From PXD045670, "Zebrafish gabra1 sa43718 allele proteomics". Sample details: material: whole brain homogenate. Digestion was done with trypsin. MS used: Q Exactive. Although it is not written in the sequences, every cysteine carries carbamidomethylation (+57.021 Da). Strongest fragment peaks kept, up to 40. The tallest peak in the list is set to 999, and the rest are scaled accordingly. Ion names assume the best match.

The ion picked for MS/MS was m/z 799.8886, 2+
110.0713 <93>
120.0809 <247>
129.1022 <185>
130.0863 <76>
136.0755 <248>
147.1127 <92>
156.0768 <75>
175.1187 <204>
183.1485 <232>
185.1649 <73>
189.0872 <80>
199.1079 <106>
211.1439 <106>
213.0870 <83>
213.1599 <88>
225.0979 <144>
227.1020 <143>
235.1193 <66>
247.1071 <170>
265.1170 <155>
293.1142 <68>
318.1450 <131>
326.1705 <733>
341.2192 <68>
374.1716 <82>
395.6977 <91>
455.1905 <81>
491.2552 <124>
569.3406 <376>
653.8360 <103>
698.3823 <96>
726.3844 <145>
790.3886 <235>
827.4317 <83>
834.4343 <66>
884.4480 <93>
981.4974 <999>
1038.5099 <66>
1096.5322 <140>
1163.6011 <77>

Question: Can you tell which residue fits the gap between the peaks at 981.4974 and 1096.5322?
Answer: The spacing comes out at 115.0348. That corresponds to aspartate (D), residue mass 115.0269.

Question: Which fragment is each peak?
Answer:
136.0755 imm. Y
175.1187 y1
183.1485 internal PL-CO
199.1079 internal PT
211.1439 internal PL
213.0870 internal DP
227.1020 internal EP
265.1170 a2
293.1142 b2
326.1705 internal PLD
491.2552 y9++
569.3406 y5
653.8360 y12++
698.3823 y6
827.4317 y7
884.4480 y8
981.4974 y9
1096.5322 y10

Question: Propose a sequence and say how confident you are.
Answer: EYPLDPGEEPPTVR [secure, 99%]

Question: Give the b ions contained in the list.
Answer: b2.

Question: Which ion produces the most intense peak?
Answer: m/z 981.4974 is identified as y9, representing the last 9 residues (PGEEPPTVR), charge 1+.

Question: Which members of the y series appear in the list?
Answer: y1, y5, y6, y7, y8, y9, y10 and y12.